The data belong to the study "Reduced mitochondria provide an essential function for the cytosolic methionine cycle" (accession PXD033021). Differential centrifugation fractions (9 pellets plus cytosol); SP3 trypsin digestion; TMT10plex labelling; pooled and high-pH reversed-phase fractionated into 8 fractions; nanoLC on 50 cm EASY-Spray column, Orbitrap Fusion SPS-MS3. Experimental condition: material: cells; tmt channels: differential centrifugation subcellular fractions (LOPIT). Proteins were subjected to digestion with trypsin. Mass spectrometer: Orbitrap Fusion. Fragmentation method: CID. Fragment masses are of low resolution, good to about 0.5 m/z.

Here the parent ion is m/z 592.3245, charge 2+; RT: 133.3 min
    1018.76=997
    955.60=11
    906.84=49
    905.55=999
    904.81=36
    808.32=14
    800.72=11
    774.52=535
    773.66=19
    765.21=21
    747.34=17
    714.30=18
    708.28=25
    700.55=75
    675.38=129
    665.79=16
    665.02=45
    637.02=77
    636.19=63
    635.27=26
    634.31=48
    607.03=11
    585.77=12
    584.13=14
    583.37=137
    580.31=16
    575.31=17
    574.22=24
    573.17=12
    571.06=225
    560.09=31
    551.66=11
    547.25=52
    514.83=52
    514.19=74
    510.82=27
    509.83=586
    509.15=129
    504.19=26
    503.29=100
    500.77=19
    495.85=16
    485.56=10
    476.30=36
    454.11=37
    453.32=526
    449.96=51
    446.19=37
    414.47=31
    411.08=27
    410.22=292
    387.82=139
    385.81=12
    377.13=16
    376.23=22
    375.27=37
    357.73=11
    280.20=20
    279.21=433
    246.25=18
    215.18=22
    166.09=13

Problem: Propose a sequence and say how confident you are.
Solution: (+229.16)-FVAQVMIM(+15.99) (confidence 99%)

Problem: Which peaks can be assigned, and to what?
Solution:
  279.21 y(2)
  410.22 y(3)
  411.08 y(3) M+1
  476.30 b(2)
  509.15 y(4)
  547.25 b(3)
  583.37 prec-H2O^2
  675.38 b(4)
  708.28 y(6)
  774.52 b(5)
  905.55 b(6)
  1018.76 b(7)

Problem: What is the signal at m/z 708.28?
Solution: Peak m/z 708.28 -> y(6): the last 6 residues (AQVMIM), charge 1+.

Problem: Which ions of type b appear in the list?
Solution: b2, b3, b4, b5, b6 and b7.

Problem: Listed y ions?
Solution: y2, y3, y4 and y6.

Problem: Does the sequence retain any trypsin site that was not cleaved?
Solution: No, none.